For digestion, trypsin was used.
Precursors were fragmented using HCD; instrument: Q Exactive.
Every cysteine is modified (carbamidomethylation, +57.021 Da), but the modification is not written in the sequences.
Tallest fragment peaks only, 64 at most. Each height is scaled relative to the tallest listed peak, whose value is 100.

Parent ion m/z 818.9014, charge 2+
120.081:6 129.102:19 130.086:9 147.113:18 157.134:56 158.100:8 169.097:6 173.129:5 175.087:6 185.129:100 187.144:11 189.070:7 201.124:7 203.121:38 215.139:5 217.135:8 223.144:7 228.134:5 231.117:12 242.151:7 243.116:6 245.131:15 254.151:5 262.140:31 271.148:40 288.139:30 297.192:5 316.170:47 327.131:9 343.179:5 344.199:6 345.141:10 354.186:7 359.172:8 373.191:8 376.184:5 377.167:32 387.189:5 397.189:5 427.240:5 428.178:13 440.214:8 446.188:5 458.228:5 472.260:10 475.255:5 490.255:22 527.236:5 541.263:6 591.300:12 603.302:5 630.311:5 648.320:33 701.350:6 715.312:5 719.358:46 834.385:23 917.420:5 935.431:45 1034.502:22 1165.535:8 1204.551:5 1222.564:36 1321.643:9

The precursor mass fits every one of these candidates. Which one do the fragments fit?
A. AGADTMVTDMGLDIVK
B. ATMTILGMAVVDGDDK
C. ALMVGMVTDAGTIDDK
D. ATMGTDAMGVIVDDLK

C
Looking at matched b and y ions, we get 2 for A, 3 for B, 17 for C and 2 for D.

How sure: 0.99
Fragment matches:
| m/z | ion |
|---|---|
| 129.10 | y1-H2O |
| 130.09 | y1-NH3 |
| 147.11 | y1 |
| 157.13 | a2 |
| 173.13 | int VT-CO |
| 185.13 | b2 |
| 187.14 | int TI-CO |
| 189.07 | int GM |
| 201.12 | int VT |
| 203.12 | int MV-CO |
| 215.14 | int TI |
| 217.14 | int LM-CO |
| 231.12 | int MV |
| 245.13 | int LM |
| 262.14 | y2 |
| 288.14 | int MVG |
| 316.17 | b3 |
| 344.20 | int LMV |
| 345.14 | int TDAG |
| 377.17 | y3 |
| 387.19 | int VTDA |
| 472.26 | b5 |
| 490.26 | y4 |
| 591.30 | y5 |
| 603.30 | b6 |
| 630.31 | y6-H2O |
| 648.32 | y6 |
| 701.35 | y7-H2O |
| 719.36 | y7 |
| 834.39 | y8 |
| 917.42 | y9-H2O |
| 935.43 | y9 |
| 1034.50 | y10 |
| 1165.54 | y11 |
| 1204.55 | y12-H2O |
| 1222.56 | y12 |
| 1321.64 | y13 |